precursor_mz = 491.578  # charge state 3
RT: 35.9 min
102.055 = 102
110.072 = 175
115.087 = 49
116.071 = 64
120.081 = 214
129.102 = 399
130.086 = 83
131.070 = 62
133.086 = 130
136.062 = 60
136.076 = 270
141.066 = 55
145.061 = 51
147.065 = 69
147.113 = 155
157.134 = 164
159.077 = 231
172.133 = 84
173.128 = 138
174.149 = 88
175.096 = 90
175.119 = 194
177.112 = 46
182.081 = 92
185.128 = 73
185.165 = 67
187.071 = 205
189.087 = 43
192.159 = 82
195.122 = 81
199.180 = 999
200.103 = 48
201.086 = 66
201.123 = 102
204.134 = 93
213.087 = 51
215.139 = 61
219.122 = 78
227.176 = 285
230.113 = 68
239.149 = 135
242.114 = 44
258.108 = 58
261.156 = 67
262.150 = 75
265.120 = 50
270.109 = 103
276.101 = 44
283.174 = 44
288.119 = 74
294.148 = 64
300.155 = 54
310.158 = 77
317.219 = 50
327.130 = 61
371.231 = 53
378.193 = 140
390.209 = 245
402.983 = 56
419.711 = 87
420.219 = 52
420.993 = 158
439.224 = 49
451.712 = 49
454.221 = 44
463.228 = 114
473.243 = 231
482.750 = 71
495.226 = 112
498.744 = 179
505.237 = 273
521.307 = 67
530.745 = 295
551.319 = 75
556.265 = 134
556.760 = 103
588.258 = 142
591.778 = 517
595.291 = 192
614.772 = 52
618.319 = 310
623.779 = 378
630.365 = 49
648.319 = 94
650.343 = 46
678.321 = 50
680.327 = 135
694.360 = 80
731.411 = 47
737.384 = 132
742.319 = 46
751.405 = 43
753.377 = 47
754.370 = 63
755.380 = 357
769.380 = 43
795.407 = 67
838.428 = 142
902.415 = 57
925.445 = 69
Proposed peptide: LLADASM[Oxidation]HLN[Deamidated]QSR, 99%
Molecular formula: C60H101N19O22S
Calculated mass: 1471.7089 Da
Intensity explained: 45%
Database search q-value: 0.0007
Precursor neutral mass: 1471.712 Da
Residues the ladder does not order: none
Fragment matches: [(110.072, "imm. H"), (175.119, "y1"), (199.180, "a2"), (227.176, "b2"), (258.108, "internal ADA"), (262.150, "y2"), (300.155, "internal LAD"), (378.193, "y6(2+)"), (390.209, "y3"), (419.711, "y7-64(2+)"), (451.712, "y7(2+)"), (463.228, "y8-64(2+)"), (495.226, "y8(2+)"), (498.744, "y9-64(2+)"), (505.237, "y4"), (530.745, "y9(2+)"), (588.258, "y10(2+)"), (591.778, "y11-64(2+)"), (614.772, "y11-18(2+)"), (618.319, "y5"), (623.779, "y11(2+)"), (648.319, "y12-64(2+)"), (680.327, "y12(2+)"), (755.380, "y6"), (902.415, "y7"), (925.445, "y8-64")]

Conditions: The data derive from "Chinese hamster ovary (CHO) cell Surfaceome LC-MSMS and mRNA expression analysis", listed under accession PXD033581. Sample source (organism): Cricetulus griseus. Experimental condition: strain: CHO cells; material: cells; extract: cell surface capture N-glycopeptides (biotin hydrazide, streptavidin, PNGaseF release). Digestion protease: trypsin. Spectrometer: Q Exactive HF-X.